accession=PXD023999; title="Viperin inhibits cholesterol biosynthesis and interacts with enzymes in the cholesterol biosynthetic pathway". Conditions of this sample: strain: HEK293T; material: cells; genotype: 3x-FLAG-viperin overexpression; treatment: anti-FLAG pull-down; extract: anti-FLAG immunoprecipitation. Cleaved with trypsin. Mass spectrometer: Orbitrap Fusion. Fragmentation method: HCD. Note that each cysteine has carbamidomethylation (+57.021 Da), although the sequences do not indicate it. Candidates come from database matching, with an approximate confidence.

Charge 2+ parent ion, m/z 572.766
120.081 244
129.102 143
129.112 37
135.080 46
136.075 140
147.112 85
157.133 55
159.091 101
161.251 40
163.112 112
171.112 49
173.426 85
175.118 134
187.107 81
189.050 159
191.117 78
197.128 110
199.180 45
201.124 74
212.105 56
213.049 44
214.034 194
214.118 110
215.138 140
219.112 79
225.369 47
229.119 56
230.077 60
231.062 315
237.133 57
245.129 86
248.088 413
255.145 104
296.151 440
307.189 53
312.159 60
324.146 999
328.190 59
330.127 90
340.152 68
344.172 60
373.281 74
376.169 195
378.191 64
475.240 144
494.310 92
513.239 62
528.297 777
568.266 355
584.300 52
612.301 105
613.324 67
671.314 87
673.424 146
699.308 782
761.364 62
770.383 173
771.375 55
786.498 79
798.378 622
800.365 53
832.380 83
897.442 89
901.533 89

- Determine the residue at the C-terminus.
  Aspartate, symbol D.

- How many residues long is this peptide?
  The peptide is 9 residues long.

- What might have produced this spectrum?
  {"HWPFMVVND": "98%"}

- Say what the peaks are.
  y(2) = 248.088, b(2) = 324.146, b(4) = 568.266, b(5) = 699.308, b(6) = 798.378, b(7) = 897.442, y(2)-18 = 230.077, y(2)-17 = 231.062, y(3)-17 = 330.127, a(2) = 296.151, a(5) = 671.314, a(6) = 770.383, int VN = 214.118, int PF = 245.129, int PFM = 376.169, int PFMV = 475.240, imm(F) = 120.081, imm(W) = 159.091

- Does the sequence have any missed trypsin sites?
  None were missed.

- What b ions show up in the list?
  b2, b4, b5, b6 and b7.

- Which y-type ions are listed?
  y2.

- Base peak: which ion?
  Ion: b(2). m/z: 324.146. Corresponds to the first 2 residues (HW), charge 1+.